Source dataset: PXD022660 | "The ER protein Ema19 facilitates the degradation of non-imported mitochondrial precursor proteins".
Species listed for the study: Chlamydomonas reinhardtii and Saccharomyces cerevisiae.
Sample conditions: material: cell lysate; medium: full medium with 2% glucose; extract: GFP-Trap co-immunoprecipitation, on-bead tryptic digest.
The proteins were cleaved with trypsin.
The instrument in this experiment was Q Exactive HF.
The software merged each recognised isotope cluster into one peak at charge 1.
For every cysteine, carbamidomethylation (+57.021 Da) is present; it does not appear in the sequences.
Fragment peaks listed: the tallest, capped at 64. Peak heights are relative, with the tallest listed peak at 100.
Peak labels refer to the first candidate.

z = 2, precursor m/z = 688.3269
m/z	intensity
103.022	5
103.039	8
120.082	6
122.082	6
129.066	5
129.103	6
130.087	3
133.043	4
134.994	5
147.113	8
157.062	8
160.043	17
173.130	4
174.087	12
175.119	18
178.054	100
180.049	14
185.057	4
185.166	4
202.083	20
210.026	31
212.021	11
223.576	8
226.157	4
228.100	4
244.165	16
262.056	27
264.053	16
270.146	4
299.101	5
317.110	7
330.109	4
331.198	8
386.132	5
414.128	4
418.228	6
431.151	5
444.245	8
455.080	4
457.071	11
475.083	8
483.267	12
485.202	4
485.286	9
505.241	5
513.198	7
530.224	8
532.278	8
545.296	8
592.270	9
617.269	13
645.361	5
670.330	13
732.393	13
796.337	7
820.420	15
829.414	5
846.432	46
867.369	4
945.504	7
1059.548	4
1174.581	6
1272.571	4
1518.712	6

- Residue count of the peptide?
  Peptide length = 13 residues.

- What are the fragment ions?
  [(129.103, "y1-H2O"), (130.087, "y1-NH3"), (147.113, "y1"), (174.087, "a2"), (185.057, "b2-NH3"), (202.083, "b2"), (226.157, "y2-H2O"), (244.165, "y2"), (299.101, "b3-H2O"), (317.110, "b3"), (331.198, "y3"), (414.128, "b4-NH3"), (418.228, "y4"), (431.151, "b4"), (513.198, "b5-NH3"), (530.224, "b5"), (532.278, "y5"), (645.361, "y6"), (732.393, "y7"), (829.414, "y8-NH3"), (846.432, "y8"), (945.504, "y9"), (1059.548, "y10"), (1174.581, "y11")]

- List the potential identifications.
  #1 NSDNVNSLNSSPK (prob. 99%)

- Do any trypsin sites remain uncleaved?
  The peptide contains none.

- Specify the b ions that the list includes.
  b2, b3, b4 and b5.

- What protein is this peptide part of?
  Inhibitory regulator protein IRA2 (IRA2, P19158, Saccharomyces cerevisiae), residues 918 to 930.